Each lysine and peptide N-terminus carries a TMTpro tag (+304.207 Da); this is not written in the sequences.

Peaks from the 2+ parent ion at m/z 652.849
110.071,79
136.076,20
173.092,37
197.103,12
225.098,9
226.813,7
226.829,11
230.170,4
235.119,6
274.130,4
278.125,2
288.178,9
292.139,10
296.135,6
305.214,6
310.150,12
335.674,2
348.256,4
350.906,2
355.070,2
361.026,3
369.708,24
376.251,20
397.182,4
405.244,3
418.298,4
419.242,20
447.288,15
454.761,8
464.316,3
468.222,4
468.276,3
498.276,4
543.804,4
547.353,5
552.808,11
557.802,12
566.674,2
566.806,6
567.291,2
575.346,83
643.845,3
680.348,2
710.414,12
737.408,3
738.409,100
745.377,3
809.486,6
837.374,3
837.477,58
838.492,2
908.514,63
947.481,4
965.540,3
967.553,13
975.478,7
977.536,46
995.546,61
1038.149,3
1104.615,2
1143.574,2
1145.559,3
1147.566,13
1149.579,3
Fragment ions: y2 +PG (173.092), y3 +H (310.150), y4 +S (397.182), y5 +A (468.222), y6 +V (567.291), b1 +A (376.251), b2 +A (447.288), b3 +Q (575.346), b4 +Y (738.409), b5 +V (837.477), b6 +A (908.514), b7 +S (995.546), b8^2 +H (566.806), y3-18 (292.139), b7-18 (977.536), b8-18^2 (557.802), a1 (348.256), a3 (547.353), a4 (710.414), a5 (809.486), a7 (967.553), precursor-18^2 (643.845), internal SH-28 (197.103), internal SH (225.098), internal HP (235.119), internal ASH-18 (278.125), internal ASH (296.135), H immonium (110.071), Y immonium (136.076), intact tag (305.214)
Plausible peptides: {"AAQYVASHPG": 0.99}
Modified residues: only the fixed ones
Formula: C52[13C]7H90N14[15N]2O17
Matched intensity: 80%
Cleavages seen: 8 of 9
Termini: one end was not made by the enzyme
Residues the ladder does not order: P9-G10

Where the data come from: Proteins were cut into peptides with trypsin. The instrument in this experiment was Orbitrap Fusion Lumos.